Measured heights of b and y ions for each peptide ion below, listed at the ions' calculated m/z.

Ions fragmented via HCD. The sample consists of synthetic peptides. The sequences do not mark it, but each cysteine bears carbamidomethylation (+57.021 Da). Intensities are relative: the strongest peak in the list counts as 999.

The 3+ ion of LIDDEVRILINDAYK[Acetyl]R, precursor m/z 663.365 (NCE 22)
227.1754 (140) "b2"
342.2024 (10) "b3"
404.7010 (20) "y6^2"
461.2431 (20) "y7^2"
477.7664 (50) "b8^2"
508.2878 (40) "y3"
534.3084 (80) "b9^2"
579.3250 (40) "y4"
590.8505 (60) "b10^2"
647.8719 (20) "b11^2"
652.3777 (40) "y10^2"
694.3519 (40) "y5"
701.9119 (40) "y11^2"
705.3854 (20) "b12^2"
740.9039 (20) "b13^2"
766.4332 (30) "y12^2"
808.3948 (100) "y6"
823.9467 (90) "y13^2"
841.4414 (20) "b7"
881.4601 (999) "y14^2"
921.4789 (60) "y7"
938.0021 (90) "y15^2"
954.5255 (40) "b8"
1067.6095 (40) "b9"
1180.6936 (20) "b10"

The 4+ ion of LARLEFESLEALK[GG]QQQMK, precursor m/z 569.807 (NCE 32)
147.1128 (599) "y1"
185.1284 (180) "b2"
278.1533 (240) "y2"
292.1818 (90) "b5^2"
341.2296 (80) "b3"
365.7159 (80) "b6^2"
406.2119 (190) "y3"
430.2372 (80) "b7^2"
452.7371 (180) "y6^2"
454.3136 (60) "b4"
473.7533 (70) "b8^2"
509.2791 (260) "y7^2"
516.2679 (40) "y12^3"
534.2704 (320) "y4"
544.7977 (220) "y8^2"
583.3562 (999) "b5"
609.3190 (230) "y9^2"
630.3351 (40) "b11^2"
662.3290 (589) "y5"
709.3770 (240) "y11^2"
730.4246 (599) "b6"
847.4326 (50) "y13^2"
859.4672 (370) "b7"
904.4669 (649) "y6"
946.4993 (340) "b8"
1017.5510 (240) "y7"
1059.5834 (60) "b9"
1088.5881 (220) "y8"
1217.6307 (120) "y9"

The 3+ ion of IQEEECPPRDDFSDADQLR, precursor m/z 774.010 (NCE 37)
175.1190 (779) "y1"
242.1499 (629) "b2"
288.2030 (80) "y2"
371.1925 (90) "b3"
416.2616 (949) "y3"
531.2885 (90) "y4"
602.3256 (919) "y5"
717.3526 (100) "y6"
717.8340 (150) "y12^2"
766.3604 (999) "y13^2"
804.3846 (140) "y7"
846.3757 (559) "y14^2"
910.8970 (300) "y15^2"
951.4531 (310) "y8"
975.4183 (400) "y16^2"
1039.9396 (959) "y17^2"
1066.4800 (140) "y9"
1103.9689 (100) "y18^2"
1181.5070 (140) "y10"

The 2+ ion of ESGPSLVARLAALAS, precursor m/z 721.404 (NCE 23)
106.0499 (10) "y1"
177.0870 (160) "y2"
217.0819 (20) "b2"
290.1711 (150) "y3"
361.2082 (150) "y4"
432.2453 (30) "y5"
458.1881 (10) "b5"
505.7851 (30) "b10^2"
541.3036 (150) "b11^2"
545.3293 (20) "y6"
571.2722 (70) "b6"
576.8222 (779) "b12^2"
584.8561 (80) "y12^2"
613.3668 (60) "y13^2"
633.3643 (999) "b13^2"
668.8828 (769) "b14^2"
670.3406 (60) "b7"
701.4304 (50) "y7"
741.3777 (20) "b8"
772.4676 (130) "y8"
871.5359 (130) "y9"
897.4789 (20) "b9"
984.6201 (20) "y10"
1010.5629 (40) "b10"
1081.6000 (130) "b11"
1152.6372 (160) "b12"
1168.7048 (10) "y12"
1225.7263 (10) "y13"
1265.7212 (50) "b13"